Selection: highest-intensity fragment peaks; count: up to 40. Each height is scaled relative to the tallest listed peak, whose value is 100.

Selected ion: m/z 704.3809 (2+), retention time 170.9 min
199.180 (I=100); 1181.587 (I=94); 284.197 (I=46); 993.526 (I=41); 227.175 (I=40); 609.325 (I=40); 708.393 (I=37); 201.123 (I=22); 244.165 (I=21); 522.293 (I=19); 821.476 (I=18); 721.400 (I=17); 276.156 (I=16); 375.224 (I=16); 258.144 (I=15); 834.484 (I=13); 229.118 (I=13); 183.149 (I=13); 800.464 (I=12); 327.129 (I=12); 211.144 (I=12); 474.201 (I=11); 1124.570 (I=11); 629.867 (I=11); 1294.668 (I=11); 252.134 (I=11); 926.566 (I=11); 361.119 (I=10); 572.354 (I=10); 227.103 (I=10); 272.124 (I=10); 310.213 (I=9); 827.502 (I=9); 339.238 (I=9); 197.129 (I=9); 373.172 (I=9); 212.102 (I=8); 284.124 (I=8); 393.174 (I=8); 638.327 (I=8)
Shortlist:
1) ILGMGDIVSFVEK [99%]
Mods: none; Cleavages seen: 10 of 12; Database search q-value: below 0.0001; From protein: Signal recognition particle protein (ffh, Q8KD87); Protein positions: 293-305; Species: Chlorobaculum tepidum; Neutral mass: 1406.747 Da
Ions assigned:
199.180 (I=100) a2; 1181.587 (I=94) y11; 284.197 (I=46) b3; 993.526 (I=41) y9; 227.175 (I=40) b2; 609.325 (I=40) y5; 708.393 (I=37) y6; 201.123 (I=22) internal-DI-CO; 244.165 (I=21) unknown; 522.293 (I=19) y4; 821.476 (I=18) y7; 721.400 (I=17) unknown; 276.156 (I=16) y2; 375.224 (I=16) y3; 258.144 (I=15) y2-H2O; 834.484 (I=13) unknown; 229.118 (I=13) internal-DI; 183.149 (I=13) unknown; 800.464 (I=12) unknown; 327.129 (I=12) unknown; 211.144 (I=12) unknown; 474.201 (I=11) unknown; 1124.570 (I=11) y10; 629.867 (I=11) unknown; 1294.668 (I=11) y12; 252.134 (I=11) unknown; 926.566 (I=11) unknown; 361.119 (I=10) internal-GMGD; 572.354 (I=10) unknown; 227.103 (I=10) unknown; 272.124 (I=10) unknown; 310.213 (I=9) unknown; 827.502 (I=9) unknown; 339.238 (I=9) unknown; 197.129 (I=9) unknown; 373.172 (I=9) unknown; 212.102 (I=8) unknown; 284.124 (I=8) unknown; 393.174 (I=8) unknown; 638.327 (I=8) unknown

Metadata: The biological source of the sample is Chlorobaculum tepidum TLS. The sample: material: whole cell lysate; time: 40 hours post incubation. The protease here was trypsin. The data were collected using HCD fragmentation.